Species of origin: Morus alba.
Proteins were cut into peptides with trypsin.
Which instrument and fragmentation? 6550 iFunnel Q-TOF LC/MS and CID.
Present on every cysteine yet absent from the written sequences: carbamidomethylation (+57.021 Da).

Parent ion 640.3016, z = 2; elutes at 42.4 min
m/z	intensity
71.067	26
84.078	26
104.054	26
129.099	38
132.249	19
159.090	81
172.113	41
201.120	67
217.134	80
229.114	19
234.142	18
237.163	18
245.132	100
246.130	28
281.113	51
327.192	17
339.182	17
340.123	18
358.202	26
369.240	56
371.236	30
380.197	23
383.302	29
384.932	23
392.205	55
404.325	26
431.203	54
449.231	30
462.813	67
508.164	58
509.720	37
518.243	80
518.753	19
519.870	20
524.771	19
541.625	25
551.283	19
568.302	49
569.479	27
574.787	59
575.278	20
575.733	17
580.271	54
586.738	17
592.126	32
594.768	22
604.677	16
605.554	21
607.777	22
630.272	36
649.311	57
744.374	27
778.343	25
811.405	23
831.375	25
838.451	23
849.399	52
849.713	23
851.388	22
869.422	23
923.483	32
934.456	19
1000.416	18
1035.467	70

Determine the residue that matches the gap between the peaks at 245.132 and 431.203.
The match is tryptophan (W): gap 186.071, residue mass 186.079.

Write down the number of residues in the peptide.
The peptide has 12 residues.

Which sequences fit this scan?
MLWAEAEGTGSK (prob. 99%)

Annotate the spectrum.
- imm. M, 104.054
- imm. W, 159.090
- a2+, 217.134
- y2+, 234.142
- b2+, 245.132
- y4+, 392.205
- b3+, 431.203
- y5+, 449.231
- y10-NH3++, 509.720
- y10++, 518.243
- y11++, 574.787
- y7+, 649.311
- y8+, 778.343
- b7+, 831.375
- y9+, 849.399
- y10+, 1035.467

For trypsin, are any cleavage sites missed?
There are none.